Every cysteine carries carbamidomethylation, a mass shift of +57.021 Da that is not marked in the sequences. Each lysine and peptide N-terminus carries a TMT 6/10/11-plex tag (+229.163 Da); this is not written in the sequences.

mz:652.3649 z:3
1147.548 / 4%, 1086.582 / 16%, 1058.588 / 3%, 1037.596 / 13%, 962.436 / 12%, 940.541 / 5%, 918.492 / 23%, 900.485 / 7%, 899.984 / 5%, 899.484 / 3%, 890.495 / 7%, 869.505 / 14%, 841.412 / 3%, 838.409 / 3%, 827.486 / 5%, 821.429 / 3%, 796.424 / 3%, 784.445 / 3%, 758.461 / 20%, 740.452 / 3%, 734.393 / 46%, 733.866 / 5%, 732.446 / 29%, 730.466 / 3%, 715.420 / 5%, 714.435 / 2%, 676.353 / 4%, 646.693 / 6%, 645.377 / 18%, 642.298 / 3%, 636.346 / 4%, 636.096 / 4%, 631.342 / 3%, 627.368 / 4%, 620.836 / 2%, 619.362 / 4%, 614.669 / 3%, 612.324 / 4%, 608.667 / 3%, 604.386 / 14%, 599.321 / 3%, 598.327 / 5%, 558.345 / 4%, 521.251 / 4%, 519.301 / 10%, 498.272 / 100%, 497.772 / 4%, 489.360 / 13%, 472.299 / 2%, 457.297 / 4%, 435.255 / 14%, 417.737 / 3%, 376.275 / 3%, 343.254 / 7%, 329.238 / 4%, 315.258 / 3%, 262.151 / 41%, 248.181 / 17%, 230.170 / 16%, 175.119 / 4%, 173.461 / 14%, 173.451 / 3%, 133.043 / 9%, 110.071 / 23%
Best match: VQTSLCPAHQDKL
Match confidence: 0.99
Monoisotopic mass: 1954.0712 Da | Cleavages seen: 11 of 12 | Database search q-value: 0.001 | Source protein: Semenogelin-1 (SEMG1, P04279) | Residues: 234-246 | Precursor neutral mass: 1954.073 Da | Peptide ends: one end was not made by the enzyme | Residues the ladder does not order: K12-L13
Identified fragments:
1147.548 / 4% ?, 1086.582 / 16% b8, 1058.588 / 3% a8, 1037.596 / 13% y7, 962.436 / 12% ?, 940.541 / 5% y6, 918.492 / 23% b6, 900.485 / 7% b6-H2O, 899.984 / 5% ?, 899.484 / 3% ?, 890.495 / 7% a6, 869.505 / 14% y5, 841.412 / 3% ?, 838.409 / 3% ?, 827.486 / 5% ?, 821.429 / 3% ?, 796.424 / 3% ?, 784.445 / 3% ?, 758.461 / 20% b5, 740.452 / 3% b5-H2O, 734.393 / 46% ?, 733.866 / 5% b11++, 732.446 / 29% y4, 730.466 / 3% a5, 715.420 / 5% y4-NH3, 714.435 / 2% y4-H2O, 676.353 / 4% b10++, 646.693 / 6% precursor-NH3+++, 645.377 / 18% b4, 642.298 / 3% ?, 636.346 / 4% ?, 636.096 / 4% ?, 631.342 / 3% ?, 627.368 / 4% b4-H2O, 620.836 / 2% ?, 619.362 / 4% ?, 614.669 / 3% ?, 612.324 / 4% b9++, 608.667 / 3% ?, 604.386 / 14% y3, 599.321 / 3% y8++, 598.327 / 5% ?, 558.345 / 4% b3, 521.251 / 4% ?, 519.301 / 10% y7++, 498.272 / 100% ?, 497.772 / 4% ?, 489.360 / 13% y2, 472.299 / 2% ?, 457.297 / 4% b2, 435.255 / 14% y5++, 417.737 / 3% ?, 376.275 / 3% ?, 343.254 / 7% ?, 329.238 / 4% b1, 315.258 / 3% ?, 262.151 / 41% ?, 248.181 / 17% ?, 230.170 / 16% intact tag, 175.119 / 4% ?, 173.461 / 14% ?, 173.451 / 3% ?, 133.043 / 9% immonium C(cam), 110.071 / 23% immonium H

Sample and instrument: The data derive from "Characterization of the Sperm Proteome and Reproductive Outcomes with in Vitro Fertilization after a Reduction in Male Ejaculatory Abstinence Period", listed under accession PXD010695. In terms of species, the sample is from Homo sapiens. Sample details: material: sperm from semen; clinical group: normal. Digestion protease: trypsin. Mass spectrometer Orbitrap Fusion, fragmentation HCD.